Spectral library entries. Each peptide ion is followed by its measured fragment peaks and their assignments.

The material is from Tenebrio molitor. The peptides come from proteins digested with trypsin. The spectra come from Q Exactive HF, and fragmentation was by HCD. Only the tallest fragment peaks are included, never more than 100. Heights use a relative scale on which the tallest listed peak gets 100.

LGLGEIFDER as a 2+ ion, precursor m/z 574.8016
110.072	22	?
115.087	4	?
120.081	62	imm. F
129.066	4	?
129.103	50	?
130.065	15	?
130.087	12	?
136.076	43	?
141.102	5	?
143.118	33	a2
144.077	14	?
147.113	21	?
155.082	5	?
158.092	6	y1-NH3
159.092	17	?
167.081	5	?
169.097	6	?
169.134	6	?
170.060	4	?
171.113	34	b2
173.128	5	?
175.119	42	y1
181.097	4	?
183.113	4	?
183.149	12	?
185.092	6	?
185.164	10	?
187.071	9	internal GE
195.088	4	?
197.128	6	?
199.108	21	?
199.181	14	?
200.140	33	?
201.123	7	?
211.143	8	?
212.139	4	?
215.138	9	internal EI-CO
216.098	5	?
219.149	7	?
221.129	19	?
226.119	4	?
227.175	4	?
228.135	16	internal GLG
233.164	9	internal IF-CO
239.175	5	?
243.135	6	internal EI
244.166	4	?
246.156	6	?
249.124	6	?
249.160	13	?
255.134	4	?
257.161	14	?
260.197	6	?
261.159	6	internal IF
263.139	26	?
268.165	8	?
277.155	7	?
284.196	11	b3
287.136	5	y2-NH3
288.202	8	?
300.155	15	internal LGE
302.564	6	?
304.162	83	y2
312.192	13	?
314.117	5	?
343.161	14	?
357.179	8	internal GLGE
370.688	5	?
372.177	5	?
393.223	5	?
419.188	10	y3
425.256	5	?
442.266	6	a5
470.260	4	b5
508.253	5	?
566.256	31	y4
579.325	12	?
589.349	7	?
603.307	6	?
628.270	4	?
679.342	44	y5
692.403	6	?
736.358	8	?
740.368	9	?
744.446	5	?
785.461	5	?
805.500	8	?
806.462	4	?
808.380	18	y6
827.403	6	?
846.443	7	?
847.397	10	y7-H2O
853.448	5	?
864.423	12	?
865.406	100	y7
872.493	6	?
919.529	4	?
920.524	19	?
978.490	15	y8
1035.512	46	y9
Match confidence: 99%

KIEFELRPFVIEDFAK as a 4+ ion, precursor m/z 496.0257
110.072	9	?
120.081	100	imm. F
129.102	80	y1-H2O
130.050	9	?
130.065	34	?
130.086	17	y1-NH3
133.086	20	?
136.076	26	?
143.118	10	?
147.113	33	y1
157.097	4	?
159.092	8	?
169.133	5	?
170.060	11	?
171.113	5	?
173.129	6	?
175.119	16	?
177.100	4	?
185.165	22	?
197.128	6	?
197.165	5	?
199.181	10	?
200.139	6	y2-H2O
201.123	9	y2-NH3
213.160	7	?
215.139	7	?
218.150	23	y2
219.150	23	?
233.164	6	?
235.107	8	?
241.081	8	?
242.186	5	b2
243.133	8	?
245.076	11	?
245.129	4	?
247.144	8	?
249.159	5	?
259.092	6	?
260.089	7	?
263.102	8	?
283.104	5	?
284.171	4	?
286.149	4	?
288.203	4	?
302.556	8	?
317.219	10	?
336.120	6	?
358.161	6	internal IED
365.218	20	y3
367.123	5	?
371.229	7	b3
372.177	7	?
374.133	8	internal EDF-H2O
384.151	10	?
392.144	8	internal EDF
400.229	10	?
458.762	10	b7++
471.249	4	?
479.224	8	?
480.249	19	y4
503.300	10	?
507.294	7	b8++
548.129	4	?
558.319	5	?
566.828	23	?
572.292	6	?
572.817	6	?
580.828	48	b9++
585.386	4	?
591.278	16	y5-H2O
602.369	10	?
607.846	5	?
609.287	52	y5
616.372	29	?
616.863	26	?
620.866	6	?
630.360	34	b10++
637.323	5	?
686.421	6	?
701.293	5	?
715.445	8	?
722.370	22	y6
743.440	7	?
765.385	5	?
778.413	6	?
790.424	6	?
818.435	6	?
825.449	6	?
889.486	6	?
891.480	10	?
892.472	5	?
919.475	9	?
990.549	10	?
991.530	5	?
1018.540	10	?
1032.558	4	?
1103.613	8	?
1104.631	4	?
1131.616	7	?
1160.632	6	?
Match confidence: 99%